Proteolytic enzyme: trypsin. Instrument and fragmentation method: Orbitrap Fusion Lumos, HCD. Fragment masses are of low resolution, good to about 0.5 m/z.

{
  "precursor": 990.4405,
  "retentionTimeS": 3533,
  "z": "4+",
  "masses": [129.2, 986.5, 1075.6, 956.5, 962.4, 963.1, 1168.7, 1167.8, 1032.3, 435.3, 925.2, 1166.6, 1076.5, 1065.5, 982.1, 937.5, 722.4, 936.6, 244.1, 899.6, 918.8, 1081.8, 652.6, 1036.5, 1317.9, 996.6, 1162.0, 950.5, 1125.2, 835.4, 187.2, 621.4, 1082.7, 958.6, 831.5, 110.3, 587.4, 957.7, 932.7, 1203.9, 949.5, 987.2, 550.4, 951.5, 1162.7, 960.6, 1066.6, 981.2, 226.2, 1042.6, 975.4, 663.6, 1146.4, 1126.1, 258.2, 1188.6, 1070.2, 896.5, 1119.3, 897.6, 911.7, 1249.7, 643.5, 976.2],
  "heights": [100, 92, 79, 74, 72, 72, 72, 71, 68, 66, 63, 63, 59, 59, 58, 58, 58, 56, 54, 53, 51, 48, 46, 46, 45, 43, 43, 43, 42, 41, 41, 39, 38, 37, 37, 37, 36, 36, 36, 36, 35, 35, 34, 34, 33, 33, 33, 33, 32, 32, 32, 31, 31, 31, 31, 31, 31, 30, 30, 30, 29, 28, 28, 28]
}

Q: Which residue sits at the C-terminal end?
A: K = lysine.

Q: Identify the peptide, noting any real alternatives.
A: ITDKEEDEDIHTQNEVLEC[Carbamidomethyl]LEDHTETLTADC[Carbamidomethyl]QK
Confidence: very high

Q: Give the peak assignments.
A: 110.3 [imm H], 129.2 [y1-H2O], 187.2 [a2], 435.3 [y3], 550.4 [y4], 587.4 [b5], 621.4 [y5], 643.5 [y11-H2O++], 663.6 [b11++], 722.4 [y6], 831.5 [b7], 835.4 [y7], 899.6 [b15++], 936.6 [y8], 975.4 [y16++], 1032.3 [y17++], 1065.5 [y9], 1066.6 [y9 13C], 1070.2 [b18++], 1075.6 [b9], 1076.5 [b9 13C], 1081.8 [y18++], 1119.3 [y28-NH3+++ or y28-H2O+++], 1125.2 [y28+++], 1146.4 [y19++], 1166.6 [y10], 1188.6 [b10], 1317.9 [y22++]

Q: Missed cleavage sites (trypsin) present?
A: 1, on the C-terminal side of K4.

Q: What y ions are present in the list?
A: y3, y4, y5, y6, y7, y8, y9, y10, y16, y17, y18, y19, y22 and y28.

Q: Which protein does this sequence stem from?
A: Golgi apparatus protein 1 (A0A913YS66), residues 248 to 280.

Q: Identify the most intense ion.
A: m/z 129.2 = y1-H2O; the last residue (K), charge 1+ after loss of water.